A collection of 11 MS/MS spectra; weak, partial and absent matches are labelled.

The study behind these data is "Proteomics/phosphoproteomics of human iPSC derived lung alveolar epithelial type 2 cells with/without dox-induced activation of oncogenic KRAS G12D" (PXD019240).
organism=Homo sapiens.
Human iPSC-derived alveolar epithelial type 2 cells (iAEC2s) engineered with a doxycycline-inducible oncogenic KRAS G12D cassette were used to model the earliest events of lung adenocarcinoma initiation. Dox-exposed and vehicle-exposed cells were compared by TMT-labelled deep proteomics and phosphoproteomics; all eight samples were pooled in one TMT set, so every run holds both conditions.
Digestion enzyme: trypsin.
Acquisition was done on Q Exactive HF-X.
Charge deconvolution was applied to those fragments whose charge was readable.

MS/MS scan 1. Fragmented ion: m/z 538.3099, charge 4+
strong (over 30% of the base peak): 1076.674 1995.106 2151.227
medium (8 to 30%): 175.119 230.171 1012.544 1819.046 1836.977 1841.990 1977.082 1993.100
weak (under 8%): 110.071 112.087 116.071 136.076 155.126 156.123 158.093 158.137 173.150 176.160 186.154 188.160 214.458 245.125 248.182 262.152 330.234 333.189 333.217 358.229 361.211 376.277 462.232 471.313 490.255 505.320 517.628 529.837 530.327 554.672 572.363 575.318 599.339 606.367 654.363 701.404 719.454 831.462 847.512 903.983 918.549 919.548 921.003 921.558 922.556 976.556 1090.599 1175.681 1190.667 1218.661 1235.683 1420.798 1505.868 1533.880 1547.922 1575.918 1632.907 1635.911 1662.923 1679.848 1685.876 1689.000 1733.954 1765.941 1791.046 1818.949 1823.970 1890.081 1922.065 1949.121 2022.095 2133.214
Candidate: (tmt)-MEK(tmt)ENQK(tmt)LEASR (highly likely, 90%)
Monoisotopic mass: 2149.2134 Da
Precursor error: -1.3 ppm
Intensity explained: 15%
Peak labels: {"230.171": "tag ion", "175.119": "y1", "1575.918": "b7", "333.189": "y3", "847.512": "b3", "1689.000": "b8", "1090.599": "b5", "1547.922": "a7", "976.556": "b4", "158.093": "y1-NH3", "1218.661": "b6", "112.087": "R-NH3 immonium", "575.318": "y5", "490.255": "b2", "1190.667": "a6", "462.232": "y4", "361.211": "b1", "245.125": "y2-NH3", "333.217": "a1", "262.152": "y2"}

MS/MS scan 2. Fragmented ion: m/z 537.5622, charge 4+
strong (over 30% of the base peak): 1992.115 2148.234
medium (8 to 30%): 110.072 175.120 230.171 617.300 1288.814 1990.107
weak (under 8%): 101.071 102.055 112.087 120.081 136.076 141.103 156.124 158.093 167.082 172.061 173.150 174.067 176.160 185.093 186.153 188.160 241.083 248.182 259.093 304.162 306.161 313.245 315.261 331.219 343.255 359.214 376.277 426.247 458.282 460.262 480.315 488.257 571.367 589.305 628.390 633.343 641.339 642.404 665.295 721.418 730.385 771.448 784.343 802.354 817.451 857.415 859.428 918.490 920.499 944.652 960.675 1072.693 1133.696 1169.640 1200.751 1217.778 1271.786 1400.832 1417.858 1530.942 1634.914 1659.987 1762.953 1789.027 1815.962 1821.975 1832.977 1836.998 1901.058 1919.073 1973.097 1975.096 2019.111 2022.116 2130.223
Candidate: (tmt)-EEEIEAQEK(tmt)AK(tmt)R (almost certain, 99%)
Monoisotopic mass: 2146.2202 Da
Precursor error: -0.3 ppm
Intensity explained: 33%
Peak labels: {"230.171": "tag ion", "1288.814": "y7", "617.300": "b3", "175.120": "y1", "102.055": "E immonium", "1417.858": "y8", "1789.027": "y11", "1530.942": "y9", "488.257": "b2", "730.385": "b4", "960.675": "y4", "859.428": "b5", "359.214": "b1", "1271.786": "y7-NH3", "589.305": "a3", "1400.832": "y8-NH3", "101.071": "Q immonium", "1200.751": "y6-NH3", "158.093": "y1-NH3", "1072.693": "y5-NH3", "1659.987": "y10", "112.087": "R-NH3 immonium", "1217.778": "y6", "331.219": "a1", "460.262": "a2"}

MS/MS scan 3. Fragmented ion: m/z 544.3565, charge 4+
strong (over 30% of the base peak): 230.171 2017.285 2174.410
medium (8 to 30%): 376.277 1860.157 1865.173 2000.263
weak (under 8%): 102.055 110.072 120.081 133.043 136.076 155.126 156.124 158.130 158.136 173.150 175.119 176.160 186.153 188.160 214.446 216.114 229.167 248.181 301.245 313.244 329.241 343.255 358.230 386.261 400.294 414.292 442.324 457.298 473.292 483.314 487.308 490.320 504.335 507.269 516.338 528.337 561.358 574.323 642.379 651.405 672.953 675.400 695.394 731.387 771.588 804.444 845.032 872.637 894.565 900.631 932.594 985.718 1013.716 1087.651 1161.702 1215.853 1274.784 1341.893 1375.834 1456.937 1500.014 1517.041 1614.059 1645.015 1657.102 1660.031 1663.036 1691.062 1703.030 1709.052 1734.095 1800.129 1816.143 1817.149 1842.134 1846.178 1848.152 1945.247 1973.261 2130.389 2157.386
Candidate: (tmt)-VLK(tmt)TLK(tmt)ENANK(tmt) (highly likely, 90%)
Monoisotopic mass: 2173.3970 Da
Precursor error: -0.0 ppm
Intensity explained: 39%
Peak labels: {"2174.410": "precursor", "230.171": "tag ion", "376.277": "y1", "329.241": "b1", "1846.178": "y10", "490.320": "y2", "1614.059": "b8", "301.245": "a1", "675.400": "y4", "1500.014": "b7", "561.358": "y3", "1013.716": "b5", "804.444": "y5", "900.631": "b4", "102.055": "E immonium", "442.324": "b2", "473.292": "y2-NH3", "1161.702": "y6", "1375.834": "y8", "400.294": "b3++", "1274.784": "y7", "872.637": "a4", "985.718": "a5", "771.588": "a3"}

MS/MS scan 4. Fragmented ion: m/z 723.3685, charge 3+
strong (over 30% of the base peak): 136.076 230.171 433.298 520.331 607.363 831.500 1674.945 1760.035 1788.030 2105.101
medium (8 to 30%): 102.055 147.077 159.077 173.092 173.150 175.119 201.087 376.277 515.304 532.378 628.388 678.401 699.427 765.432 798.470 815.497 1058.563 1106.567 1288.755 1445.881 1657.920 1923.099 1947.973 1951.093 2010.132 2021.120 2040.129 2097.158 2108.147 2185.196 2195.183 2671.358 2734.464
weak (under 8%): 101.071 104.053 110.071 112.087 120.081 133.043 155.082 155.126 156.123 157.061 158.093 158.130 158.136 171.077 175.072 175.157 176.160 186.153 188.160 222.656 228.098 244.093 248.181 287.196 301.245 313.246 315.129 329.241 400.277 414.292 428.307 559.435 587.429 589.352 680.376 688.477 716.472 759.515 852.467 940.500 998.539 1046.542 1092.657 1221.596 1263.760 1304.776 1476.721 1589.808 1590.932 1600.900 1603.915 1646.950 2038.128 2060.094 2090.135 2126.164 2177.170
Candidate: (tmt)-GLDIAM(ox)TDMC(cam)PGEK(tmt)R (highly likely, 90%)
Monoisotopic mass: 2167.0841 Da
Precursor error: -0.2 ppm
Intensity explained: 21%
Peak labels: {"230.171": "tag ion", "175.119": "y1", "515.304": "b3", "1106.567": "y7", "532.378": "y2", "815.497": "y5", "699.427": "b5", "102.055": "E immonium", "628.388": "b4", "798.470": "y5-NH3", "287.196": "b1", "112.087": "R-NH3 immonium", "104.053": "M immonium", "133.043": "C(cam) immonium", "998.539": "b8-CH4SO", "1221.596": "y8", "400.277": "b2", "1476.721": "y11-CH4SO", "158.093": "y1-NH3", "1589.808": "y12-CH4SO"}

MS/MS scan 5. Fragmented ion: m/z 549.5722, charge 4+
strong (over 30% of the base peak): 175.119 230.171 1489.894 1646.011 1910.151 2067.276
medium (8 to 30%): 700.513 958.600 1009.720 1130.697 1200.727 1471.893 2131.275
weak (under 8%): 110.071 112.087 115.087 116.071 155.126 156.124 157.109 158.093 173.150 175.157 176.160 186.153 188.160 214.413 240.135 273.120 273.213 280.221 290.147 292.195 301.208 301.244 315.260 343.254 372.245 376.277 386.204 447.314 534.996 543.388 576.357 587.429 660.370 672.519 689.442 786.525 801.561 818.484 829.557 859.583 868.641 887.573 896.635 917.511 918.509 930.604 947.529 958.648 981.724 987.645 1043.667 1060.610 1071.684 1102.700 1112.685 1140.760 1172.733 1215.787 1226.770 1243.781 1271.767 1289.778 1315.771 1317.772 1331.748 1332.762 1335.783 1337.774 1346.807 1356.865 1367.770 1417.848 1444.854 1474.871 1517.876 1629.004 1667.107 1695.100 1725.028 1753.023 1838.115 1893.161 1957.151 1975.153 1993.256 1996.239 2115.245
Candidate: (tmt)-IK(tmt)PVLMM(ox)NK(tmt)M(ox)DR (about even, 55%); or (tmt)-IK(tmt)PVLM(ox)M(ox)NK(tmt)MDR (less likely, 25%); or (tmt)-IK(tmt)PVLM(ox)MNK(tmt)M(ox)DR (less likely, 5%)
The peaks do not settle the modification site.
Peak labels (first sequence): {"175.119": "y1", "230.171": "tag ion", "700.513": "b2", "1009.720": "b5", "896.635": "b4", "868.641": "a4", "672.519": "a2", "158.093": "y1-NH3", "273.120": "y2-NH3", "1140.760": "b6", "112.087": "R-NH3 immonium", "343.254": "b1", "315.260": "a1", "1695.100": "b9-CH4SO", "981.724": "a5", "290.147": "y2", "918.509": "y11-NH3++", "1957.151": "b11-CH4SO", "157.109": "y1-H2O"}

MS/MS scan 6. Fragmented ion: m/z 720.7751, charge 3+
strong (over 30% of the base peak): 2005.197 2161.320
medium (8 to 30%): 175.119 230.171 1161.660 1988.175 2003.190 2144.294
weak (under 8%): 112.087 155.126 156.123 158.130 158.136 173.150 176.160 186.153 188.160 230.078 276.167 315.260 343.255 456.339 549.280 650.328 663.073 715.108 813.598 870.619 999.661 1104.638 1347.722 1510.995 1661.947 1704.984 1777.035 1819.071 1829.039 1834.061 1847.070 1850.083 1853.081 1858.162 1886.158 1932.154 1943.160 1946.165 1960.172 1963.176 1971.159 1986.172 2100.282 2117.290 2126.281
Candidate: (tmt)-LLK(tmt)GEGPK(tmt)TSWTR (almost certain, 99%)
Monoisotopic mass: 2159.3035 Da
Precursor error: -0.0 ppm
Intensity explained: 23%
Peak labels: {"230.171": "tag ion", "1161.660": "y8", "175.119": "y1", "343.255": "b1", "999.661": "b5", "1347.722": "y10", "315.260": "a1", "715.108": "precursor-NH3+++", "456.339": "b2", "813.598": "b3", "1704.984": "y11", "1104.638": "y7", "1510.995": "b8", "112.087": "R-NH3 immonium", "276.167": "y2", "870.619": "b4", "549.280": "y4", "650.328": "y5"}

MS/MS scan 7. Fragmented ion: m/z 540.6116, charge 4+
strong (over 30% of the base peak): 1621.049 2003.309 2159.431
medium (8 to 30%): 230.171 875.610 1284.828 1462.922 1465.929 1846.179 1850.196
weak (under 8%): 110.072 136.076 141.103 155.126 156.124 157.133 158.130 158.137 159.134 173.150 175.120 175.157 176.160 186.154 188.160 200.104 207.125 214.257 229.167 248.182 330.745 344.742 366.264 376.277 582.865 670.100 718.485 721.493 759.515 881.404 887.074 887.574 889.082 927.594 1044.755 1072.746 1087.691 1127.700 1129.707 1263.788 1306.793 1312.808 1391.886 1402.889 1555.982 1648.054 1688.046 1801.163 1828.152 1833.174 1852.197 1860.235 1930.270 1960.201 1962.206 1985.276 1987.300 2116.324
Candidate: (tmt)-AK(tmt)GK(tmt)PDAAK(tmt)K(tmt) (highly likely, 90%)
Monoisotopic mass: 2158.4176 Da
Precursor error: -0.1 ppm
Intensity explained: 29%
Peak labels: {"2159.431": "precursor", "230.171": "tag ion", "875.610": "y4", "1284.828": "b6", "1087.691": "y6", "376.277": "y1", "1072.746": "b4", "1044.755": "a4"}

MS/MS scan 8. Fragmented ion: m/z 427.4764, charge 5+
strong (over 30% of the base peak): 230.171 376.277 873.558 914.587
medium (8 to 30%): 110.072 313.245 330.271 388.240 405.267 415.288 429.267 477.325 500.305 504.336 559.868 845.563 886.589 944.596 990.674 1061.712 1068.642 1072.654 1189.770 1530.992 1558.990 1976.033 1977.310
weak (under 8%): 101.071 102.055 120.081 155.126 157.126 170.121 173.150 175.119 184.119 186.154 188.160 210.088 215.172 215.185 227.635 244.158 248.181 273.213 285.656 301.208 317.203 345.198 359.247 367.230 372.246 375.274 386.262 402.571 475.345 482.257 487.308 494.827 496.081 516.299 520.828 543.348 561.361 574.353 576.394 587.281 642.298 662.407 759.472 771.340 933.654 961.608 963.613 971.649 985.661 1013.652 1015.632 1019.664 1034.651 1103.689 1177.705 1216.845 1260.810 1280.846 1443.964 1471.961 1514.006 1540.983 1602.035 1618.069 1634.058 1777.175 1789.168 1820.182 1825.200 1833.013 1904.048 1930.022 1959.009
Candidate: (tmt)-AAGAGK(tmt)VTK(tmt)SAQK(tmt) (almost certain, 99%)
Monoisotopic mass: 2132.3453 Da
Precursor error: +0.2 ppm
Intensity explained: 41%
Peak labels: {"230.171": "tag ion", "376.277": "y1", "914.587": "b6", "429.267": "b3", "500.305": "b4", "1558.990": "b10", "504.336": "y2", "886.589": "a6", "1530.992": "a10", "1471.961": "b9", "1019.664": "y5", "487.308": "y2-NH3", "101.071": "Q immonium", "1634.058": "y9", "543.348": "internal GAGK(tmt)", "372.246": "b2", "1443.964": "a9", "1540.983": "b10-H2O", "1013.652": "b7", "301.208": "b1", "985.661": "a7", "662.407": "y4", "359.247": "y1-NH3", "244.158": "y2-NH3++", "1103.689": "y6-NH3", "273.213": "a1"}

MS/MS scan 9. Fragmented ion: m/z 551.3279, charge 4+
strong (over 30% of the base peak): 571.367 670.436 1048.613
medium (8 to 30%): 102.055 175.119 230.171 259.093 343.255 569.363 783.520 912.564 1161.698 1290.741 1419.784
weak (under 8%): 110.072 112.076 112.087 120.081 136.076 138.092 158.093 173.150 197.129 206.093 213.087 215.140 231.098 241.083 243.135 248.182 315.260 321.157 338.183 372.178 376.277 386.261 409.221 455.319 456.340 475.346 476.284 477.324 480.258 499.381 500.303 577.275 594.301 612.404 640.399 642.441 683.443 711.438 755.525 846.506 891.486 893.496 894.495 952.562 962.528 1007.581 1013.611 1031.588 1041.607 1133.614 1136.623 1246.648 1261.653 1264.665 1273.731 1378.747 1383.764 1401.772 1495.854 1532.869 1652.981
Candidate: (tmt)-ILDVLEEIPK(tmt)NAAYR (almost certain, 99%)
Monoisotopic mass: 2201.2825 Da
Precursor error: -0.0 ppm
Intensity explained: 85%
Peak labels: {"1048.613": "y7", "571.367": "b3", "670.436": "b4", "1419.784": "y10", "230.171": "tag ion", "1290.741": "y9", "783.520": "b5", "1161.698": "y8", "175.119": "y1", "102.055": "E immonium", "343.255": "b1", "912.564": "b6", "569.363": "internal PK(tmt)N", "259.093": "internal EE", "1041.607": "b7", "1401.772": "y10-H2O", "215.140": "internal LE-CO", "456.340": "b2", "243.135": "internal LE", "136.076": "Y immonium", "1031.588": "y7-NH3", "640.399": "internal PK(tmt)NA", "315.260": "a1", "1532.869": "y11", "642.441": "a4", "711.438": "internal PK(tmt)NAA", "241.083": "internal EE-H2O", "594.301": "y5", "409.221": "y3", "321.157": "y2-NH3", "158.093": "y1-NH3", "231.098": "internal EE-CO", "372.178": "internal LEE", "338.183": "y2", "476.284": "y6++", "480.258": "y4", "1013.611": "a7", "455.319": "internal PK(tmt)", "577.275": "y5-NH3", "112.087": "R-NH3 immonium", "755.525": "a5"}

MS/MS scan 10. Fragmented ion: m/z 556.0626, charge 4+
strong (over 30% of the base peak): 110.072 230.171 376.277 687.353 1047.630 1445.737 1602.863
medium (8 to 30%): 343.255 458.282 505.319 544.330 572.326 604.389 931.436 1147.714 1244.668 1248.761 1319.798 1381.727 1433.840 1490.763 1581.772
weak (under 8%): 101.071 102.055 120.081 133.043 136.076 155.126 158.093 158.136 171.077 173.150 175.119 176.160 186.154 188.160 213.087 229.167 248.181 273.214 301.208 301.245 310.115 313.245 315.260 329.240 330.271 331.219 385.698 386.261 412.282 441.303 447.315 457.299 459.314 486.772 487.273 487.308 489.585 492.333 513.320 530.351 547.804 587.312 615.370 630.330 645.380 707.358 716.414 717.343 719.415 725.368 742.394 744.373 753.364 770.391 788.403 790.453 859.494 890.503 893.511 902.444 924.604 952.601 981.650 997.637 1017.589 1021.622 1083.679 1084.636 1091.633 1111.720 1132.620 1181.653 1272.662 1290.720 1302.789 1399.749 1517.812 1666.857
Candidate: (tmt)-LDNDTNATK(tmt)ADVEK(tmt) (almost certain, 99%)
Monoisotopic mass: 2220.2206 Da
Precursor error: +0.3 ppm
Intensity explained: 45%
Peak labels: {"230.171": "tag ion", "687.353": "b4", "376.277": "y1", "505.319": "y2", "458.282": "b2", "572.326": "b3", "1248.761": "y7", "1147.714": "y6", "343.255": "b1", "604.389": "y3", "1319.798": "y8", "1433.840": "y9", "544.330": "a3", "788.403": "b5", "315.260": "a1", "770.391": "b5-H2O", "790.453": "y5", "719.415": "y4", "645.380": "internal TK(tmt)AD", "487.308": "y2-H2O", "102.055": "E immonium", "902.444": "b6", "530.351": "internal ATK(tmt)"}

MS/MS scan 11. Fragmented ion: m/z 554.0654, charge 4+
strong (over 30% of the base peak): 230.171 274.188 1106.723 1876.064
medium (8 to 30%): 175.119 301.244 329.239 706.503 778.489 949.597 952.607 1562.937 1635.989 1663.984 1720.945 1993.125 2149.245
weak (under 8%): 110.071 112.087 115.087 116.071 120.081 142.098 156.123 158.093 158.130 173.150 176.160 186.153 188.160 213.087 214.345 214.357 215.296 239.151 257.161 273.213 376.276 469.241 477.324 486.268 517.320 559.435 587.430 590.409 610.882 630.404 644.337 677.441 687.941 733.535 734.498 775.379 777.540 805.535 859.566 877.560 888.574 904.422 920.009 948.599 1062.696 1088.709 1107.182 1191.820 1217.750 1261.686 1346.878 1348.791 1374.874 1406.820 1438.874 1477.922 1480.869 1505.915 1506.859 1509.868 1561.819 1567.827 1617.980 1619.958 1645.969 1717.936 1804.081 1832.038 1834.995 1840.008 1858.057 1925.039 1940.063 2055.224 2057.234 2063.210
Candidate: (tmt)-K(tmt)FAM(ox)K(tmt)EMGTPDVR (almost certain, 99%)
Monoisotopic mass: 2212.2317 Da
Precursor error: +0.4 ppm
Intensity explained: 47%
Peak labels: {"274.188": "y2", "1876.064": "b11-CH4SO", "230.171": "tag ion", "175.119": "y1", "706.503": "a2", "1663.984": "b9-CH4SO", "1562.937": "b8-CH4SO", "559.435": "a1", "1374.874": "b6-CH4SO", "257.161": "y2-NH3", "587.430": "b1", "805.535": "b3", "1505.915": "b7-CH4SO", "777.540": "a3", "158.093": "y1-NH3", "734.498": "b2", "1940.063": "b11", "644.337": "y6", "775.379": "y7", "904.422": "y8", "486.268": "y4", "469.241": "y4-NH3", "1438.874": "b6", "112.087": "R-NH3 immonium", "1261.686": "y9", "888.574": "b4-CH4SO", "120.081": "F immonium"}